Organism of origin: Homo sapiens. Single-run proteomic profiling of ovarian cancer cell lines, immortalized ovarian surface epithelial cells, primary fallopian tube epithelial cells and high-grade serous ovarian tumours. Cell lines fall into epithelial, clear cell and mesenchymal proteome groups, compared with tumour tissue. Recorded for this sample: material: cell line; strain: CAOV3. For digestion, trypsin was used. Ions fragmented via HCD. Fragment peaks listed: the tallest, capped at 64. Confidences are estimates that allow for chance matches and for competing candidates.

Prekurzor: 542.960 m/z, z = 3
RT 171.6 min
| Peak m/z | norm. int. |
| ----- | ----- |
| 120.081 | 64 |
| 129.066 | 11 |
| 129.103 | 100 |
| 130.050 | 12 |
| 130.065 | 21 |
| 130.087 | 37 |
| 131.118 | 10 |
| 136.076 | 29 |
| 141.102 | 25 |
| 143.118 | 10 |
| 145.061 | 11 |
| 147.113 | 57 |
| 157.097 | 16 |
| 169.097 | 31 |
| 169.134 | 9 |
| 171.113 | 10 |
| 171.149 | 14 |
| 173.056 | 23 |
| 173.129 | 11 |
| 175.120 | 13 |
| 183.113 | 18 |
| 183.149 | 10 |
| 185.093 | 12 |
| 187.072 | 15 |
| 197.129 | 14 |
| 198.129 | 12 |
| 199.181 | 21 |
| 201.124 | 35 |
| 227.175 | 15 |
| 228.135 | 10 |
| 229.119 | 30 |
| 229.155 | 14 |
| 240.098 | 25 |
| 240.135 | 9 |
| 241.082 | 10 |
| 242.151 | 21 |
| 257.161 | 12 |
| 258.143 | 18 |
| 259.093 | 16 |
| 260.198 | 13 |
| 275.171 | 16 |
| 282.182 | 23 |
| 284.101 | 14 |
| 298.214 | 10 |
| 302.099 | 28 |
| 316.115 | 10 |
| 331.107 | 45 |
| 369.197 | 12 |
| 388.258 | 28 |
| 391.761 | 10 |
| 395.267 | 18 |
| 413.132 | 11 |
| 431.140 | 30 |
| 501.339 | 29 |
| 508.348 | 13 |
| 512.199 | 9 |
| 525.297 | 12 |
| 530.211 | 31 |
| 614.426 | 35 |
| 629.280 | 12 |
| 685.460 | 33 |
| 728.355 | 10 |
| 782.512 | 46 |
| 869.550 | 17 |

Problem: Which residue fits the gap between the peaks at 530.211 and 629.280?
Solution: It works out to 99.069, which fits valine (V) (residue mass 99.068).

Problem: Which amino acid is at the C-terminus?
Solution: Lysine (K)

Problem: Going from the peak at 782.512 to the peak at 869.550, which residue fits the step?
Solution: The gap equals 87.038 and corresponds to serine (S), which has a residue mass of 87.032.

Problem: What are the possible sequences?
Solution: DGEEVVESPALLLQK (0.99)

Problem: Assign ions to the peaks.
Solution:
129.103 → y1-H2O
147.113 → y1
782.512 → y7
130.087 → y1-NH3
614.426 → y5
685.460 → y6
530.211 → b5
431.140 → b4
501.339 → y4
302.099 → b3
388.258 → y3
173.056 → b2
282.182 → internal PAL
258.143 → y2-NH3
395.267 → internal PALL
869.550 → y8
275.171 → y2
508.348 → internal PALLL
257.161 → y2-H2O
629.280 → b6
413.132 → b4-H2O
145.061 → a2
316.115 → internal GEE
391.761 → y7++
298.214 → internal ALL
512.199 → b5-H2O

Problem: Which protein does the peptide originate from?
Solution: Obscurin-like protein 1 (OBSL1, O75147), residues 934 to 948.

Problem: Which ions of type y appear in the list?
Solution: y1, y2, y3, y4, y5, y6, y7 and y8.

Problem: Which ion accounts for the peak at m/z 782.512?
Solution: The m/z 782.512 peak is y7, meaning the last 7 residues (PALLLQK), charge 1+.